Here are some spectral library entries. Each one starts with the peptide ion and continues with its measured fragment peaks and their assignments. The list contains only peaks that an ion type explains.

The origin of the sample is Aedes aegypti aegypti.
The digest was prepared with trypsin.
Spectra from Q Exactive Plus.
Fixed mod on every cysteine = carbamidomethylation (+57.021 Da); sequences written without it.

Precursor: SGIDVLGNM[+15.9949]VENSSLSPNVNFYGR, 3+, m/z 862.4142
120.081:0.111 immonium F
136.076:0.126 immonium Y
175.119:0.066 y1
201.123:0.055 int. SL
212.103:0.126 int. PN
232.140:0.092 y2
258.145:0.079 b3
311.171:0.058 int. PNV
319.107:0.064 int. GNM[+15.9949]
355.161:0.055 b4-H2O
373.172:0.218 b4
395.203:0.101 y3
444.245:0.121 a5
454.229:0.085 b5-H2O
472.240:0.220 b5
483.743:0.284 y8++
527.258:0.096 y9++
542.272:0.091 y4
567.314:0.045 b6-H2O
585.324:0.122 b6
656.314:0.270 y5
755.386:0.150 y6
869.426:0.156 y7
903.422:0.069 b9
949.450:0.052 y8-NH3
966.478:1.000 y8
1002.490:0.061 b10
1053.510:0.613 y9
1131.531:0.062 b11
1166.595:0.156 y10
1253.626:0.079 y11
1340.656:0.044 y12
Confidence: 0.99

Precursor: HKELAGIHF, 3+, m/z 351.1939
110.072:1.000 immonium H
120.081:0.377 immonium F
166.086:0.109 y1
198.105:0.034 b3++
248.151:0.039 b2-H2O
251.150:0.036 int. IH
266.161:0.077 b2
285.135:0.056 y2-H2O
303.145:0.373 y2
308.171:0.137 int. GIH
377.193:0.105 b3-H2O
379.208:0.060 int. AGIH
395.205:0.066 b3
473.251:0.151 y4
544.288:0.129 y5
636.346:0.045 b6
749.426:0.034 b7
Confidence: 0.99

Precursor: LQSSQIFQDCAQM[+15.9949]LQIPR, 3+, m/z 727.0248
101.071:0.228 immonium Q
120.081:0.620 immonium F
133.043:0.068 immonium C(cam)
175.119:0.193 y1
216.098:0.079 int. QS
225.124:0.084 b2-NH3
242.149:0.342 b2
244.092:0.069 int. QD
255.144:0.064 y2-NH3
272.171:1.000 y2
276.132:0.100 int. FQ
303.130:0.122 int. QSS
329.181:0.101 b3
385.255:0.341 y3
391.161:0.069 int. FQD
398.203:0.071 b4-H2O
416.214:0.133 b4
513.314:0.256 y4
526.262:0.078 b5-H2O
527.249:0.084 b5-NH3
544.272:0.139 b5
626.398:0.271 y5
657.358:0.178 b6
773.431:0.215 y6
837.493:0.117 y7-CH4SO
901.490:0.198 y7
908.527:0.099 y8-CH4SO
972.529:0.118 y8
1068.560:0.063 y9-CH4SO
1183.589:0.109 y10-CH4SO
1247.592:0.116 y10
Confidence: 0.99